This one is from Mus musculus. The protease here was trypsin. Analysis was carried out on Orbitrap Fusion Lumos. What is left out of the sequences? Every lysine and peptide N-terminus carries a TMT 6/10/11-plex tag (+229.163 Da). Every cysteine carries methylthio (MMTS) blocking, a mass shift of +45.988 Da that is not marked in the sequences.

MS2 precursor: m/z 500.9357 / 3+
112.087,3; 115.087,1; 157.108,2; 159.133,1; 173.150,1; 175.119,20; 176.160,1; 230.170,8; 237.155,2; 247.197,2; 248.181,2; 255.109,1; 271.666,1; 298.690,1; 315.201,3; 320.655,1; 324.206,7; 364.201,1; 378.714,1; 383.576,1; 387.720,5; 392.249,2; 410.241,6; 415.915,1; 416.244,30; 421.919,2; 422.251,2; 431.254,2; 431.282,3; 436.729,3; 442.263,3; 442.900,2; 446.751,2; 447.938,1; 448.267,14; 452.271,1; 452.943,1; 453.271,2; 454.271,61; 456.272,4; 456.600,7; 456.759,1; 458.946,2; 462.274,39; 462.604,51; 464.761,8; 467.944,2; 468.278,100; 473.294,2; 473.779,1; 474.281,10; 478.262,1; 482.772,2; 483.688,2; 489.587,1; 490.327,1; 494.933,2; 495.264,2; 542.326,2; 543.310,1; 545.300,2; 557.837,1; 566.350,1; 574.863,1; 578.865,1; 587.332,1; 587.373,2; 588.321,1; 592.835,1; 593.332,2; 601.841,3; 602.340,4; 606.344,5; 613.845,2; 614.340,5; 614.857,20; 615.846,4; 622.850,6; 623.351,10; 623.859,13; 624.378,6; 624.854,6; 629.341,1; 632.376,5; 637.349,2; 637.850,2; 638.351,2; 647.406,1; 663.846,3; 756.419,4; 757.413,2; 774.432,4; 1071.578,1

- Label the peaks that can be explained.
  Imm-R-NH3 = 112.087, y1-H2O = 157.108, y1 = 175.119, cleaved tag = 230.170, b2^2 = 237.155, b3-H3PO4^2 = 271.666, y3-H2O^2 = 315.201, b3^2 = 320.655, y3^2 = 324.206, b5-H3PO4^2 = 378.714, y5-H2O^2 = 422.251, y5^2 = 431.254, b2-NH3 = 456.272, precursor-H3PO4^3 = 468.278, precursor-H2O^3 = 494.933, precursor-NH3^3 = 495.264, b3-H3PO4 = 542.326, DKD internal = 588.321, b7-H3PO4^2 = 614.857, y3 = 647.406, b7^2 = 663.846, b5-H3PO4 = 756.419

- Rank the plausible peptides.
  SRS(ph)VDKDR
Assignment confidence: 0.90
Alternative assignments: -

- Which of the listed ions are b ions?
  b2, b3 and b7.

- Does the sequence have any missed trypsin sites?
  Yes, 2; the enzyme did not cut after R2 and K6.

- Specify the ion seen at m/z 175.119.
  m/z 175.119 corresponds to y1, i.e. the last residue (R), charge 1+.